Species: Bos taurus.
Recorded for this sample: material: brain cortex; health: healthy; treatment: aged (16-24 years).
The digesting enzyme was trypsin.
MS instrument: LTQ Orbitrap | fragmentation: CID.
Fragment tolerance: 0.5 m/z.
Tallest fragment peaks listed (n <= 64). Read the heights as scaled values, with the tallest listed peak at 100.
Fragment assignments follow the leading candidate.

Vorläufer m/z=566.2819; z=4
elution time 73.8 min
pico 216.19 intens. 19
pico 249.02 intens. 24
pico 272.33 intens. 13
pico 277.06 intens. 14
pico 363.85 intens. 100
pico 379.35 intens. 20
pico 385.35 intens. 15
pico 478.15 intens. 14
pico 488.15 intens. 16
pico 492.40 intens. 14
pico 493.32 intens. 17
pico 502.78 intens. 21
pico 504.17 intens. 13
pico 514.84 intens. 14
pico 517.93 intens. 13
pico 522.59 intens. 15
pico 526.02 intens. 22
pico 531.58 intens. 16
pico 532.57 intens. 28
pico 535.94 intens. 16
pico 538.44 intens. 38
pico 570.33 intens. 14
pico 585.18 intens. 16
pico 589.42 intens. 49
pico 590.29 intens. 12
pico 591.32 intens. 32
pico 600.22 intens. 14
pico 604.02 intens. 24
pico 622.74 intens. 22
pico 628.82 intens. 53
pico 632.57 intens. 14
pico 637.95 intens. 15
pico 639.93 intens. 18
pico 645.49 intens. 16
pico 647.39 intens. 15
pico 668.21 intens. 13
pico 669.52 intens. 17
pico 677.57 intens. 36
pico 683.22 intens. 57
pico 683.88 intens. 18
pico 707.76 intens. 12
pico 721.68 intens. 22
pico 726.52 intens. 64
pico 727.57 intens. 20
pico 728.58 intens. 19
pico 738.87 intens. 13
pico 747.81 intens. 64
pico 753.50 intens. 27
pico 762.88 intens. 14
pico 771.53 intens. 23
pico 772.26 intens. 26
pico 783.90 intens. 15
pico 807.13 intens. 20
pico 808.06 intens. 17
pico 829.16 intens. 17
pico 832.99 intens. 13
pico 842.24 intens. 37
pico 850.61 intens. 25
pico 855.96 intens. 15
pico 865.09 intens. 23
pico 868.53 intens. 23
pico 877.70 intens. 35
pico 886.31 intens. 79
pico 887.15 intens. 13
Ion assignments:
  272.33 y2
  385.35 y3
  532.57 y4
  589.42 y5
  726.52 y6
  363.85 y6^2
  604.02 y10^2
  677.57 y11^2
  771.53 y13^2
  807.13 y14^2
  538.44 y14^3
  850.61 y15^2
  886.31 y16^2
  591.32 y16^3
  628.82 y17^3
  683.22 y18^3
  216.19 b2
  379.35 b3
  492.40 b4
  632.57 b6-H2O
  590.29 y5 isotope
  727.57 y6 isotope
Candidates:
#1 SKYLASASTM(+15.99)DHAR(+0.98)HGFLPR [fairly confident]
PTMs: oxidation on M10 and citrullination on R14; Molecular formula: C98H152N30O30S; Theoretical neutral mass: 2261.1011 Da; Precursor error: -1.2 ppm; Matched intensity: 49%; Organism: Bos taurus; Residues the ladder does not order: S1-K2, S8-T9, D11-R14, P19-R20